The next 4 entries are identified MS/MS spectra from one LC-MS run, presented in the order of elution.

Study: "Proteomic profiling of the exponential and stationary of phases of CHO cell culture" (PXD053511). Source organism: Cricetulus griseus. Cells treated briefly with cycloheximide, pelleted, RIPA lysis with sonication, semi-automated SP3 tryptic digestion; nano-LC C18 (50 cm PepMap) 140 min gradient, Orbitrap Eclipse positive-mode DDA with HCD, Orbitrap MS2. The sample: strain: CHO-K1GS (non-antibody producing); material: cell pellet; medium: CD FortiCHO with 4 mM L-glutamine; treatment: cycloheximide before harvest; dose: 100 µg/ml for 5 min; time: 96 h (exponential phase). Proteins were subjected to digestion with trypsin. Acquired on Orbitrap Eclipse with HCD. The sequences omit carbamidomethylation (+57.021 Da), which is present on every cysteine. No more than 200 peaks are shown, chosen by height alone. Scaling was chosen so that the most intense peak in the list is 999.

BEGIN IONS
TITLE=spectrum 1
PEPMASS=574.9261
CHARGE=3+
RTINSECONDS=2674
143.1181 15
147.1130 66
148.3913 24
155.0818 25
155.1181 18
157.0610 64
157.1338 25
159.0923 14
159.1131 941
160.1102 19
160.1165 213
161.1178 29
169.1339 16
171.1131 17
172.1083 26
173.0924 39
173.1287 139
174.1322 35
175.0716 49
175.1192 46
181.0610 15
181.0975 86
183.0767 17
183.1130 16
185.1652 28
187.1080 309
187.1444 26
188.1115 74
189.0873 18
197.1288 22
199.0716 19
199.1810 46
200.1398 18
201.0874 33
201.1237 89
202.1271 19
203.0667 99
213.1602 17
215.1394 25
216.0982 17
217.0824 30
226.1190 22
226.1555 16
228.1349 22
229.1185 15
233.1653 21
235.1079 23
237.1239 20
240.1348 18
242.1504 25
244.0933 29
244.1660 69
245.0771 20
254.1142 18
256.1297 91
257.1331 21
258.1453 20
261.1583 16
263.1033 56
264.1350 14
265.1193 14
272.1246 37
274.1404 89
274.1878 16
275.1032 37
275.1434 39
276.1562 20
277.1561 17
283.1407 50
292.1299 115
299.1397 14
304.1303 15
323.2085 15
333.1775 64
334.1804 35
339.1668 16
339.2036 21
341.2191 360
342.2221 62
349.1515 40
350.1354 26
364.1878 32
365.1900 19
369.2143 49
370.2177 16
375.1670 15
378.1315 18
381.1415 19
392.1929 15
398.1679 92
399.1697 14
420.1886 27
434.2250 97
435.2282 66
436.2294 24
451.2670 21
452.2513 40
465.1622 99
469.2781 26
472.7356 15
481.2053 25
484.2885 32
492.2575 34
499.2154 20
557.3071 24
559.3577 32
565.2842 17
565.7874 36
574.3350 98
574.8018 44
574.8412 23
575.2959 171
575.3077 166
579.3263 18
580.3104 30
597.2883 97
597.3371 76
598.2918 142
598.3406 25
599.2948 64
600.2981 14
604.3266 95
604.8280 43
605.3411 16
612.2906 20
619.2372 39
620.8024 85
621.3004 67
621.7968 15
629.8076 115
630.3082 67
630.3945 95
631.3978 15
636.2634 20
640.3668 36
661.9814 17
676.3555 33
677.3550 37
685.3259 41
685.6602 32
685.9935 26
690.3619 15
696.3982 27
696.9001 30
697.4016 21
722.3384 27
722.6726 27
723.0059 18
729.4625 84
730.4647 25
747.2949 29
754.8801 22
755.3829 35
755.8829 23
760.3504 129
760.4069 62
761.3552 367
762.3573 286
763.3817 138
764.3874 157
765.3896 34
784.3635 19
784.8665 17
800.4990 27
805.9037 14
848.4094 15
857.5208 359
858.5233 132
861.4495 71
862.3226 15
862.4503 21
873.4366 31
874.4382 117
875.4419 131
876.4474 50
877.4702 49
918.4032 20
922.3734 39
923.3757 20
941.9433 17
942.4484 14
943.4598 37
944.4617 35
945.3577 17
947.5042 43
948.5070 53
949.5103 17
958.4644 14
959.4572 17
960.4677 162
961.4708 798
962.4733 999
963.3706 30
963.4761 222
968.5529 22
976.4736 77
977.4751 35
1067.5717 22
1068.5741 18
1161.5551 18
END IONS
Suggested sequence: SDFDPGQDTYQQPPK
Match probability: 0.99
Identified fragments:
mz,ion
341.2191,y(3)
629.8076,y(11) 2+
203.0667,b(2)
465.1622,b(4)
620.8024,y(11)-H2O 2+
976.4736,y(8)
597.3371,y(5)
861.4495,y(7)
244.1660,y(2)
630.3082,y(11) 2+ 13C
621.3004,y(11)-H2O 2+ 13C
147.1130,y(1)
760.4069,y(6)
342.2221,y(3) 13C
175.0716,a(2)
452.2513,y(4)-NH3
619.2372,b(6)
977.4751,y(8) 13C
963.3706,b(9)
580.3104,y(5)-NH3
747.2949,b(7)
350.1354,b(3)
469.2781,y(4)
598.3406,y(5) 13C
451.2670,y(4)-H2O
862.4503,y(7) 13C
1161.5551,y(10)
945.3577,b(9)-H2O
171.1131,y(3) 2+
959.4572,y(8)-NH3
226.1555,y(2)-H2O
323.2085,y(3)-H2O
621.7968,y(11)-H2O 2+ 13C2
862.3226,b(8)
958.4644,y(8)-H2O
Likely interfering peptide: SVSLYYTGEK, charge 2, m/z 573.79; its peaks: b(2) 187.1080, b(3) 274.1404, y(2) 276.1562, y(3) 333.1775, y(4) 434.2250, y(5) 597.2883, y(6) 760.3504, y(7) 873.4366, y(8) 960.4677

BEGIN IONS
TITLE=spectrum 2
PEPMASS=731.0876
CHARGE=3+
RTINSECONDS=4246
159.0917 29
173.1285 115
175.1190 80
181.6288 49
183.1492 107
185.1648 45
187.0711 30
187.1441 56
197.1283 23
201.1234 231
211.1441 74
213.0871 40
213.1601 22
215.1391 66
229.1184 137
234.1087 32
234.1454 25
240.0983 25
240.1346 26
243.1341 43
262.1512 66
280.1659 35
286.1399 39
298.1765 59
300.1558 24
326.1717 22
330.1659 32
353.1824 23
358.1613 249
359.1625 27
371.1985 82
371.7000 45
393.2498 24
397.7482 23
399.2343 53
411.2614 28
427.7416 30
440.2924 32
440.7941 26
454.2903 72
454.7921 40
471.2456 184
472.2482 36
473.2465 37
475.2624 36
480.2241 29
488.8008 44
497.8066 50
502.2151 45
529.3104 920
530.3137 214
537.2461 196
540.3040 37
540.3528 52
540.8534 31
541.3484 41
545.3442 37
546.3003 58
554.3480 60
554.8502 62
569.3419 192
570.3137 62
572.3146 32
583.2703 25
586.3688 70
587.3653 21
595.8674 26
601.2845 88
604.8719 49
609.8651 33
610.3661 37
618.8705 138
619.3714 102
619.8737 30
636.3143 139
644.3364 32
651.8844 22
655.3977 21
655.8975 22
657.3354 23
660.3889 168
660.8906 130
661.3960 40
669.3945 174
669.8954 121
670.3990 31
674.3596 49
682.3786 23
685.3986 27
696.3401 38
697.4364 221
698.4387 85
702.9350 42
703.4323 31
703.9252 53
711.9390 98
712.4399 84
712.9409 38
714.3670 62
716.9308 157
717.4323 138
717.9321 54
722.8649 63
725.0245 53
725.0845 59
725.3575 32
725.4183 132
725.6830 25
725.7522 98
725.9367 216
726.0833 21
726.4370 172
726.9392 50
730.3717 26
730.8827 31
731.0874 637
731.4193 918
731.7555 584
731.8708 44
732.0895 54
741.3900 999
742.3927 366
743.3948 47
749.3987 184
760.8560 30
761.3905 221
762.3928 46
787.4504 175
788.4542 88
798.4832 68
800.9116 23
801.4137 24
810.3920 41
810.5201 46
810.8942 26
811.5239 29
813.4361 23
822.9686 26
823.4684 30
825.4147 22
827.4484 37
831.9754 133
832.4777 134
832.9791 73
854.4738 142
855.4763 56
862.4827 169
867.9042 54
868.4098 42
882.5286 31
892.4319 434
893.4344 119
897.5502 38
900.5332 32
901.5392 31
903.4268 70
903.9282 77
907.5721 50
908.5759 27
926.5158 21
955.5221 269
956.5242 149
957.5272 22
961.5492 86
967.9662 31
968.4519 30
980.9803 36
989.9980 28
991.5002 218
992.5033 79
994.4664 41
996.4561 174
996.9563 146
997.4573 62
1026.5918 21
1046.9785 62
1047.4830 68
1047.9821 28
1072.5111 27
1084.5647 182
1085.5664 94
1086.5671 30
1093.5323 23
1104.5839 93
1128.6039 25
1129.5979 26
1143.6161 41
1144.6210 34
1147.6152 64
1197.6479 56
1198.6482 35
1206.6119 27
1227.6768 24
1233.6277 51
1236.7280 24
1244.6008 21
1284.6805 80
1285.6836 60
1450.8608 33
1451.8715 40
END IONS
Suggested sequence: RLEGLKPLSLETLPDPAVSR
Match probability: 0.99
Identified fragments:
mz,ion
741.3900,y(7)
529.3104,y(5)
731.4193,parent 3+ 13C
731.0874,parent 3+
731.7555,parent 3+ 13C2
742.3927,y(7) 13C
955.5221,y(9)
201.1234,int. LS
697.4364,b(6)
725.9367,b(13) 2+
530.3137,y(5) 13C
569.3419,b(5)
1084.5647,y(10)
669.3945,b(12) 2+
726.4370,b(13) 2+ 13C
660.3889,b(12)-H2O 2+
716.9308,b(13)-H2O 2+
956.5242,y(9) 13C
854.4738,y(8)
618.8705,b(11) 2+
717.4323,b(13)-H2O 2+ 13C
832.4777,b(15) 2+ 13C
831.9754,b(15) 2+
725.4183,parent-NH3 3+
660.8906,b(12)-H2O 2+ 13C
669.8954,b(12) 2+ 13C
173.1285,int. LS-CO
183.1492,int. PL-CO
619.3714,b(11) 2+ 13C
725.7522,parent-NH3 3+ 13C
1085.5664,y(10) 13C
698.4387,b(6) 13C
371.1985,y(7) 2+
175.1190,y(1)
1284.6805,y(12)
211.1441,int. PL
832.9791,b(15) 2+ 13C2
454.2903,b(8) 2+
215.1391,int. TL
262.1512,y(2)
554.8502,b(10) 2+ 13C
1285.6836,y(12) 13C
554.3480,b(10) 2+
725.0845,parent-H2O 3+
298.1765,int. PLS
1197.6479,y(11)
187.1441,int. TL-CO
855.4763,y(8) 13C
717.9321,b(13)-H2O 2+ 13C2
732.0895,parent 3+ 13C3
399.2343,b(3)
726.9392,b(13) 2+ 13C2
907.5721,b(8)
497.8066,b(9) 2+
743.3948,y(7) 13C2
371.7000,y(7) 2+ 13C
488.8008,b(9)-H2O 2+
243.1341,int. LE
541.3484,a(5)
1451.8715,b(13) 13C
454.7921,b(8) 2+ 13C
213.0871,int. PD
661.3960,b(12)-H2O 2+ 13C2
545.3442,b(10)-H2O 2+
610.3661,b(11)-H2O 2+ 13C
540.3040,int. PLSLE
280.1659,int. PLS-H2O
1198.6482,y(11) 13C
609.8651,b(11)-H2O 2+
1450.8608,b(13)
644.3364,y(6)
330.1659,int. SLE
670.3990,b(12) 2+ 13C2
427.7416,y(8) 2+
1086.5671,y(10) 13C2
619.8737,b(11) 2+ 13C2
187.0711,int. EG
823.4684,b(15)-NH3 2+
411.2614,int. PLSL
908.5759,b(8) 13C
822.9686,b(15)-H2O 2+
1236.7280,b(11)
300.1558,int. LEG
197.1283,int. TL-H2O
397.7482,b(7) 2+
957.5272,y(9) 13C2
326.1717,int. LPD
726.0833,parent-NH3 3+ 13C2

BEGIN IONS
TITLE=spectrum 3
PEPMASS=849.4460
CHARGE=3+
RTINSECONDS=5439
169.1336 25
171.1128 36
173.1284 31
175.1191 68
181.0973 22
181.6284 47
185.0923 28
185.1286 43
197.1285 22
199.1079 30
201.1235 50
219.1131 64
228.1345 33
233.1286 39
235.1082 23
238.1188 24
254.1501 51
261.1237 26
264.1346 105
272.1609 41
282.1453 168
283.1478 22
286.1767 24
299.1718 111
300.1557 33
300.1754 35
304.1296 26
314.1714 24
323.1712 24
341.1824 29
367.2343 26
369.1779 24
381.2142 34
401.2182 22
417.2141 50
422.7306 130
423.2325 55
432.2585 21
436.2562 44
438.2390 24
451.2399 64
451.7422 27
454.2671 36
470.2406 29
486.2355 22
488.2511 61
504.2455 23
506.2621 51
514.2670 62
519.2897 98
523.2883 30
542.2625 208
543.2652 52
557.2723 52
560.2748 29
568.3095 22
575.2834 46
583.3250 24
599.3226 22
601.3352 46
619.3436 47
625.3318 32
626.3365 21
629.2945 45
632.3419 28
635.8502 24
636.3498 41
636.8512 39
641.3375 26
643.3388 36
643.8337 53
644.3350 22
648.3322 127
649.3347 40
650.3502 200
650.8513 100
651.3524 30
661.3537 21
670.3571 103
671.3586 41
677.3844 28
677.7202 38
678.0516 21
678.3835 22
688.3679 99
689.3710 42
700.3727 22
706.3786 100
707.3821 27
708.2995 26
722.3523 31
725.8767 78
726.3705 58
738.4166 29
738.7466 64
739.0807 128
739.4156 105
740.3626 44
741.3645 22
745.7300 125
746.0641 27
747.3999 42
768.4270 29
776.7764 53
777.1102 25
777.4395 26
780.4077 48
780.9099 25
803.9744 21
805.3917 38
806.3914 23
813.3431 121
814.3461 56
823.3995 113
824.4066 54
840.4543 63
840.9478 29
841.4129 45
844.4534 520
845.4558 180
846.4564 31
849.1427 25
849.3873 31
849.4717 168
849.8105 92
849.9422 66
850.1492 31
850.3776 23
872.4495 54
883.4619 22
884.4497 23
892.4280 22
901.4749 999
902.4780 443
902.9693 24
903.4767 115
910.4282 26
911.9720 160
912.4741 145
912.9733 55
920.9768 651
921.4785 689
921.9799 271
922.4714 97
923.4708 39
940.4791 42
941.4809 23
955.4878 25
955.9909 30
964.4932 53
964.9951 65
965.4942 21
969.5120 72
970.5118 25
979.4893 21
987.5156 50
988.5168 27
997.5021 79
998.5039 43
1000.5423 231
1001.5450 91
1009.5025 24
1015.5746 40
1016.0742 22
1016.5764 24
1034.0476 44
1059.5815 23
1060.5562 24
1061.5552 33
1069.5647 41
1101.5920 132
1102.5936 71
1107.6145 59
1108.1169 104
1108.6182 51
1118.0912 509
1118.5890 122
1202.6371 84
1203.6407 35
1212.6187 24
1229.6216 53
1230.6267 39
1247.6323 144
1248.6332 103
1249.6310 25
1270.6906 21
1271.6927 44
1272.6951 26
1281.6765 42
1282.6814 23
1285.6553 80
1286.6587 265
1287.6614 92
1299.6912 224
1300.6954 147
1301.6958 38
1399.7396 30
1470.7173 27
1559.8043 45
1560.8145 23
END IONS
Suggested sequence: LASFSLSPPSPYPTTVGPVESSGLR
Match probability: 0.99
Identified fragments:
mz,ion
901.4749,y(9)
921.4785,y(18) 2+ 13C
920.9768,y(18) 2+
844.4534,y(8)
902.4780,y(9) 13C
921.9799,y(18) 2+ 13C2
1000.5423,y(10)
1299.6912,y(13)
542.2625,int. PPSPY
650.3502,y(13) 2+
845.4558,y(8) 13C
282.1453,int. SPP
911.9720,y(18)-H2O 2+
1300.6954,y(13) 13C
912.4741,y(18)-H2O 2+ 13C
1247.6323,b(12)
1101.5920,y(11)
422.7306,y(8) 2+
648.3322,y(6)
903.4767,y(9) 13C2
264.1346,int. SPP-H2O
1248.6332,b(12) 13C
706.3786,b(7)
650.8513,y(13) 2+ 13C
688.3679,b(7)-H2O
519.2897,y(5)
1001.5450,y(10) 13C
1202.6371,y(12)
969.5120,b(10)-H2O
1102.5936,y(11) 13C
175.1191,y(1)
964.9951,y(19) 2+ 13C
451.2399,y(9) 2+
488.2511,b(5)-H2O
912.9733,y(18)-H2O 2+ 13C2
423.2325,y(8) 2+ 13C
872.4495,y(17) 2+
964.4932,y(19) 2+
1229.6216,b(12)-H2O
543.2652,int. PPSPY 13C
254.1501,b(3)-H2O
506.2621,b(5)
201.1235,int. SL
987.5156,b(10)
780.4077,y(15) 2+
619.3436,b(6)
601.3352,b(6)-H2O
1559.8043,y(15)
185.1286,b(2)
689.3710,b(7)-H2O 13C
747.3999,y(7)
1281.6765,y(13)-H2O
272.1609,b(3)
649.3347,y(6) 13C
1230.6267,b(12)-H2O 13C
233.1286,int. PY-CO
1301.6958,y(13) 13C2
171.1128,int. GL
1203.6407,y(12) 13C
300.1557,int. PTT
846.4564,y(8) 13C2
173.1284,int. SL-CO
651.3524,y(13) 2+ 13C2
199.1079,int. PT
955.9909,y(19)-H2O 2+ 13C
560.2748,int. PYPTT
185.0923,int. SP
451.7422,y(9) 2+ 13C
988.5168,b(10) 13C
707.3821,b(7) 13C
261.1237,int. PY
780.9099,y(15) 2+ 13C
1249.6310,b(12) 13C2
970.5118,b(10)-H2O 13C
955.4878,y(19)-H2O 2+
169.1336,int. PV-CO
369.1779,int. SPPS
1282.6814,y(13)-H2O 13C
884.4497,y(9)-NH3
235.1082,int. SF
1560.8145,y(15) 13C
883.4619,y(9)-H2O
283.1478,int. SPP 13C
678.3835,a(7)
401.2182,b(4)-H2O
181.0973,int. PT-H2O
197.1285,int. PV
965.4942,y(19) 2+ 13C2
432.2585,y(4)

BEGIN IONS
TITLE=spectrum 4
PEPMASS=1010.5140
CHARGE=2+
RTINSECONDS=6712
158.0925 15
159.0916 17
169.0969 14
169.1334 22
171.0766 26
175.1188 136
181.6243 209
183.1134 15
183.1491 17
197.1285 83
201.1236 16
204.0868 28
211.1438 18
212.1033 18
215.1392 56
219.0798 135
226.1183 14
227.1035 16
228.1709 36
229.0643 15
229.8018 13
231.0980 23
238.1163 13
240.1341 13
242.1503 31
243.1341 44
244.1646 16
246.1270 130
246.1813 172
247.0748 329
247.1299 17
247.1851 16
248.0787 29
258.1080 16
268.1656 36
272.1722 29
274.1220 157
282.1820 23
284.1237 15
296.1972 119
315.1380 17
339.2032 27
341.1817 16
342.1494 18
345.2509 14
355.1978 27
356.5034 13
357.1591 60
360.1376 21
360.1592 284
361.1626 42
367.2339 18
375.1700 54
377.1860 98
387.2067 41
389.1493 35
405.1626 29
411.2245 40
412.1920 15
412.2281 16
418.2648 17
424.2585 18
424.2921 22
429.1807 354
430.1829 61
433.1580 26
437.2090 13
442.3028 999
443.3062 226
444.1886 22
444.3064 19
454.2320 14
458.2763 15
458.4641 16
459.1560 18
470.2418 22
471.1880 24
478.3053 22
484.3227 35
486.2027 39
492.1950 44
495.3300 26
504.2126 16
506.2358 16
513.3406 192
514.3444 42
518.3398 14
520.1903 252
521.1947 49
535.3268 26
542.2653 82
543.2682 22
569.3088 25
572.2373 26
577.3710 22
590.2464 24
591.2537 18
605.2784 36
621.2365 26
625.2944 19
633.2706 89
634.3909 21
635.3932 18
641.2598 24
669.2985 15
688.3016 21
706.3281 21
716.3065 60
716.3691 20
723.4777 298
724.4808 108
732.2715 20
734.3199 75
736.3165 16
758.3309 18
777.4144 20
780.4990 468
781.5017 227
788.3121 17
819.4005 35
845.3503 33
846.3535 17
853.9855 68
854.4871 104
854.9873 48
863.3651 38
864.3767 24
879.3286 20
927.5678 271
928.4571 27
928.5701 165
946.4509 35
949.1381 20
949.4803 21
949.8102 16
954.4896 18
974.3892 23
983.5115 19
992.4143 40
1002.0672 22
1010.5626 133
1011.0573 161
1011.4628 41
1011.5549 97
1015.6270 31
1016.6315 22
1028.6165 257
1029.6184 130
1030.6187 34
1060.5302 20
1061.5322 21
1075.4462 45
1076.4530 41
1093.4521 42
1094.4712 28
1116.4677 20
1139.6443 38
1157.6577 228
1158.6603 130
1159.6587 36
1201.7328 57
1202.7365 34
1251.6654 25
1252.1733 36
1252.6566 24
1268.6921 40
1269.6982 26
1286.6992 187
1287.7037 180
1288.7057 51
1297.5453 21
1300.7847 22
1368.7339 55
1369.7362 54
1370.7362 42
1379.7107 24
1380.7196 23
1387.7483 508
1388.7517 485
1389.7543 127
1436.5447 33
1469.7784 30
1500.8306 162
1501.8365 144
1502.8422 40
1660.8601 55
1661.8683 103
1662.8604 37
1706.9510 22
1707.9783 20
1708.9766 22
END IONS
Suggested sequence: DMLCITEETFGPLAPVVK
Match probability: 0.99
Identified fragments:
mz,ion
442.3028,y(4)
1387.7483,y(13)
1388.7517,y(13) 13C
780.4990,y(8)
247.0748,b(2)
723.4777,y(7)
360.1592,b(3)
927.5678,y(9)
1028.6165,y(10)
520.1903,b(4)
1157.6577,y(11)
781.5017,y(8) 13C
443.3062,y(4) 13C
513.3406,y(5)
1286.6992,y(12)
1287.7037,y(12) 13C
246.1813,y(2)
928.5701,y(9) 13C
1500.8306,y(14)
274.1220,int. LC
1501.8365,y(14) 13C
219.0798,a(2)
1029.6184,y(10) 13C
1158.6603,y(11) 13C
246.1270,int. LC-CO
1389.7543,y(13) 13C2
296.1972,int. PVV
724.4808,y(7) 13C
1661.8683,y(15) 13C
633.2706,b(5)
197.1285,int. PV
734.3199,b(6)
716.3065,b(6)-H2O
357.1591,int. CIT-H2O
215.1392,int. IT
1660.8601,y(15)
375.1700,int. CIT
1288.7057,y(12) 13C2
521.1947,b(4) 13C
1075.4462,b(9)-H2O
492.1950,a(4)
1093.4521,b(9)
514.3444,y(5) 13C
361.1626,b(3) 13C
1076.4530,b(9)-H2O 13C
387.2067,int. LCI
992.4143,b(8)
1502.8422,y(14) 13C2
1268.6921,y(12)-H2O
1139.6443,y(11)-H2O
863.3651,b(7)
1662.8604,y(15) 13C2
1159.6587,y(11) 13C2
228.1709,y(2)-H2O
605.2784,a(5)
268.1656,int. GPL
1030.6187,y(10) 13C2
845.3503,b(7)-H2O
248.0787,b(2) 13C
405.1626,int. MLC
339.2032,int. GPLA
1269.6982,y(12)-H2O 13C
974.3892,b(8)-H2O
282.1820,int. PLA
231.0980,int. TE
424.2921,y(4)-H2O
577.3710,int. PLAPVV
169.1334,int. PV-CO
478.3053,int. PLAPV
360.1376,int. TEE
706.3281,a(6)
1297.5453,b(11)
444.3064,y(4) 13C2
342.1494,b(3)-H2O
211.1438,int. PL
367.2339,int. APVV
183.1491,int. PL-CO
846.3535,b(7)-H2O 13C
247.1299,int. LC-CO 13C
504.2126,int. CITE
247.1851,y(2) 13C
229.0643,b(2)-H2O
169.0969,int. AP
345.2509,y(3)